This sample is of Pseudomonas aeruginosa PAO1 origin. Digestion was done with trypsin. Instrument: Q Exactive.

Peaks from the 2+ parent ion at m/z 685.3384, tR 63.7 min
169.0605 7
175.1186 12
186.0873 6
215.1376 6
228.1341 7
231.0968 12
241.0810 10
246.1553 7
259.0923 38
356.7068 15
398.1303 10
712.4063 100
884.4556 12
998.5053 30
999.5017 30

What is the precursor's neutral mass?
1368.662 Da, from (m/z − 1.00728) × 2.

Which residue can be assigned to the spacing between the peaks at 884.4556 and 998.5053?
Gap of 114.0497 observed, consistent with residue mass 114.0429 for asparagine (N).

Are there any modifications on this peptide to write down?
No reportable modification.

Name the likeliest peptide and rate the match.
EEINGDPQQLAR
Assignment confidence: 99%

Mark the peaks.
175.12 y1, 228.13 IN internal, 231.10 a2, 241.08 b2-H2O, 246.16 y2, 259.09 b2, 356.71 y6++, 712.41 y6, 884.46 y8, 998.51 y9, 999.50 y9 13C

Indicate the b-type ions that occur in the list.
b2.

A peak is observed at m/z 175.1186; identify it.
m/z: 175.1186 | Ion: y1 | Description: the last residue (R), charge 1+

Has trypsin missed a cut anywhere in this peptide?
It has none.